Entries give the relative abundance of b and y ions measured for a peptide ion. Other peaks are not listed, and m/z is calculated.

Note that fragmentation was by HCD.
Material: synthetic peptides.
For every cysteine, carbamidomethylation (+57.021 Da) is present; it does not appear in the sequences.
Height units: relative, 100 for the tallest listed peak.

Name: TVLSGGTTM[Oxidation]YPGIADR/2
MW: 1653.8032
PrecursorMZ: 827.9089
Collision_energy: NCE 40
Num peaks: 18
175.119 64 y1
201.123 100 b2
290.146 8 y2
314.207 7 b3
361.183 21 y3
401.239 1 b4
474.267 4 y4
515.282 3 b6
531.289 13 y5
628.341 93 y6
791.405 34 y7
938.440 6 y8
1039.488 5 y9
1140.535 1 y10
1197.557 2 y11
1254.578 3 y12
1341.610 4 y13
1454.694 2 y14

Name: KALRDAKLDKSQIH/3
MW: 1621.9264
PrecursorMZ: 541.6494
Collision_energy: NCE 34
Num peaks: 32
156.077 100 y1
200.139 4 b2
269.161 13 y2
292.679 1 b5++
306.677 4 y5++
313.223 1 b3
328.198 1 b6++
364.190 5 y6++
392.245 11 b7++
397.219 2 y3
420.732 10 y7++
448.787 15 b8++
469.325 3 b4
484.251 16 y4
484.780 2 y8++
506.301 16 b9++
520.298 14 y9++
570.348 11 b10++
584.352 26 b5
612.346 14 y5
613.864 6 b11++
655.389 18 b6
677.894 16 b12++
712.404 7 y12++
727.373 17 y6
734.436 22 b13++
747.923 12 y13++
783.484 15 b7
840.457 7 y7
896.568 3 b8
1011.595 7 b9
1139.690 1 b10

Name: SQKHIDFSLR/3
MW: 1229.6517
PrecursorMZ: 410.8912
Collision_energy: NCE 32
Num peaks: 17
175.119 67 y1
216.098 16 b2
241.130 7 b4++
261.655 2 y4++
288.203 16 y2
344.193 4 b3
355.185 13 b6++
375.235 56 y3
444.240 47 y7++
481.252 12 b4
508.288 12 y8++
522.303 98 y4
594.336 3 b5
637.330 100 y5
709.363 3 b6
750.414 41 y6
887.473 17 y7

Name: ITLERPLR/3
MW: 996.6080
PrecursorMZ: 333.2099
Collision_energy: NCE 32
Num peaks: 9
175.119 62 y1
193.132 4 y3++
215.139 20 b2
271.182 23 y4++
288.203 9 y2
335.703 11 y5++
385.256 41 y3
392.245 43 y6++
442.769 100 y7++

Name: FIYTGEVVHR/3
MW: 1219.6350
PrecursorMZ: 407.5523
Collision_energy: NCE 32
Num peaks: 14
175.119 64 y1
206.127 2 y3++
255.661 4 y4++
261.160 9 b2
312.178 26 y2
348.693 9 y6++
399.217 10 y7++
411.246 43 y3
510.315 43 y4
537.291 4 y9++
639.357 16 y5
696.379 100 y6
797.426 59 y7
960.490 5 y8

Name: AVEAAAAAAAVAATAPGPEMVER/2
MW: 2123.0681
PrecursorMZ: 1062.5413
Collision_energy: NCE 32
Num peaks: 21
175.119 4 y1
300.155 3 b3
371.193 3 b4
442.230 8 b5
513.267 14 b6
584.304 22 b7
655.341 25 b8
726.378 30 b9
797.415 30 b10
896.484 15 b11
914.440 100 y8
967.521 8 b12
985.477 28 y9
1086.525 30 y10
1157.562 31 y11
1228.599 36 y12
1327.667 24 y13
1398.705 17 y14
1469.742 19 y15
1540.779 13 y16
1611.816 2 y17

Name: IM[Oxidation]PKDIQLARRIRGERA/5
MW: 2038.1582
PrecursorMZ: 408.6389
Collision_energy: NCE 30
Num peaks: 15
246.156 3 y2
261.127 5 b2
351.206 3 y6++
399.914 6 y10+++
429.257 4 y7++
432.220 3 y4
442.601 12 y11+++
478.268 17 b8++
480.295 36 y12+++
518.638 100 y13+++
555.663 35 b14+++
561.336 100 y14+++
593.687 17 y15+++
601.301 1 b5
857.506 1 y7

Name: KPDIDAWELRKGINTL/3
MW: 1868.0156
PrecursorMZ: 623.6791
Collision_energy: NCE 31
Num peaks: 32
132.102 15 y1
226.155 14 b2
233.150 18 y2
341.182 6 b3
347.193 3 y3
413.708 2 b7++
454.266 3 b4
457.793 12 y8++
569.293 10 b5
612.822 4 b10++
615.354 7 y10++
640.330 12 b6
645.393 4 y6
650.872 13 y11++
676.870 3 b11++
705.380 6 b12++
708.386 10 y12++
761.922 12 b13++
764.928 14 y13++
801.494 6 y7
818.944 24 b14++
822.441 20 y14++
826.409 7 b7
869.468 6 b15++
870.968 100 y15++
914.578 6 y8
955.452 8 b8
1043.621 6 y9
1224.637 3 b10
1229.700 5 y10
1300.737 4 y11
1415.764 4 y12

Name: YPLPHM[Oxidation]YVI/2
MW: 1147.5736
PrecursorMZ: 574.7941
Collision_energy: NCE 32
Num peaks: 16
132.102 43 y1
231.170 15 y2
261.123 39 b2
304.663 9 b5++
374.207 11 b3
378.181 100 b6++
459.713 51 b7++
493.262 13 y8++
608.319 14 b5
678.328 9 y5
755.354 49 b6
775.381 38 y6
888.465 12 y7
918.418 37 b7
985.518 9 y8
1017.486 13 b8

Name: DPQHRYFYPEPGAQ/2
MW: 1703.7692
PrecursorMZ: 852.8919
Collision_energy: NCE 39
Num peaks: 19
147.076 64 y1
213.087 3 b2
218.114 35 y2
275.135 13 y3
341.146 3 b3
372.188 100 y4
472.722 7 b7++
478.204 2 b4
501.230 2 y5
554.254 8 b8++
598.283 2 y6
602.780 2 b9++
634.306 5 b5
761.346 2 y7
797.369 4 b6
944.437 5 b7
1107.501 8 b8
1227.579 3 y10
1333.596 4 b10